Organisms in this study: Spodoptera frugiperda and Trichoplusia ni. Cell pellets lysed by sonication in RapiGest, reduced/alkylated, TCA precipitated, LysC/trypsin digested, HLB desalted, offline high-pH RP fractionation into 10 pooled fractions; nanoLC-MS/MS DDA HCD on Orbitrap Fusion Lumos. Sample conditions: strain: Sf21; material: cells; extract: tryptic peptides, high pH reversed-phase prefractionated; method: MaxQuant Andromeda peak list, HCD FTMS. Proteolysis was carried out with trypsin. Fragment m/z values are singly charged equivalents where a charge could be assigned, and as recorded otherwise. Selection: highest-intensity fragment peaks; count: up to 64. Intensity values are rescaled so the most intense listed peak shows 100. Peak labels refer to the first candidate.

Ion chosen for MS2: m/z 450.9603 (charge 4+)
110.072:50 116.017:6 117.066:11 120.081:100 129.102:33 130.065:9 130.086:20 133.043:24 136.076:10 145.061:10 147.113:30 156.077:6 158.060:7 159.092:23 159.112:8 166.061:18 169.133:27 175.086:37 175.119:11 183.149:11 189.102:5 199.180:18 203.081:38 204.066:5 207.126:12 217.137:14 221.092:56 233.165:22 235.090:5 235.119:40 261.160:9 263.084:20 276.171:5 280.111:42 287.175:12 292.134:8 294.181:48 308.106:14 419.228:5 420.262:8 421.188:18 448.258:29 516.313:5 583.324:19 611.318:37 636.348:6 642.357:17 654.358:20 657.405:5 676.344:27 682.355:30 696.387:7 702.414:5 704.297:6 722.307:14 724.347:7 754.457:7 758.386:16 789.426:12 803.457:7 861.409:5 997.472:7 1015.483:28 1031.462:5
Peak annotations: 147.11 = y1; 294.18 = y2; 724.35 = y6; 861.41 = y7; 1015.48 = y9; 308.11 = b2; 421.19 = b3; 129.10 = y1-H2O; 130.09 = y1-NH3; 276.17 = y2-H2O; 997.47 = y9-H2O; 133.04 = a1; 280.11 = a2; 110.07 = immonium H; 120.08 = immonium F
Putative IDs:
1. C(cam)FLMPHPGHSVEDFK, very high, 99%
Modified residues: carbamidomethylation on C1
Calculated mass: 1799.8123 Da
Error: -0.1 ppm
Intensity explained: 37%
Protein: Atlastin-like (LOC118270409, A0A9R0DWA5)
Order not fixed by the main ion series: C1-F2, M4-H6, P7-G8, S10-D13